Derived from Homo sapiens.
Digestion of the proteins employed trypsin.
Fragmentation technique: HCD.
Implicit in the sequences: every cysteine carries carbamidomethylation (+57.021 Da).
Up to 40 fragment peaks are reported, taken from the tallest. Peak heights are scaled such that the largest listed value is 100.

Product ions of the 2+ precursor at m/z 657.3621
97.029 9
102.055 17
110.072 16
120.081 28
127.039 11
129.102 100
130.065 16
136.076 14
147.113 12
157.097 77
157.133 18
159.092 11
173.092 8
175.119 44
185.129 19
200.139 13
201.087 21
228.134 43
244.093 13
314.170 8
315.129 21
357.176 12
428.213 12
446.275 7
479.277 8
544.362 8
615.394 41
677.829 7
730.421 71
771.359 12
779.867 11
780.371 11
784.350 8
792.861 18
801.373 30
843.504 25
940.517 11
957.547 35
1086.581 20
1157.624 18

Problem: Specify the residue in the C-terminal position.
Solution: The residue is arginine (R).

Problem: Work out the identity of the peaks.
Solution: y1 at 175.119; y5 at 615.394; y6 at 730.421; y7 at 843.504; y8 at 957.547; y8²⁺ at 479.277; y9 at 1086.581; y10 at 1157.624; b1 at 157.097; b2 at 228.134; b3 at 357.176; y8-NH3 at 940.517; a1 at 129.102; a2 at 200.139; int(AE-CO) at 173.092; int(AE) at 201.087; int(EN) at 244.093; int(AEN) at 315.129; int(AENI) at 428.213; Imm-E at 102.055

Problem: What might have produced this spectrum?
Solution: (carb)-LAENIDAQLKR (99%)

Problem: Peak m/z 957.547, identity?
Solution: m/z 957.547 is y8: the last 8 residues (NIDAQLKR), charge 1+.

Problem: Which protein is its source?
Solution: Nuclear pore glycoprotein p62 (NUP62, P37198), residues 436 to 446.

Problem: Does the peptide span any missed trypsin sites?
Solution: Missed after K10; count 1.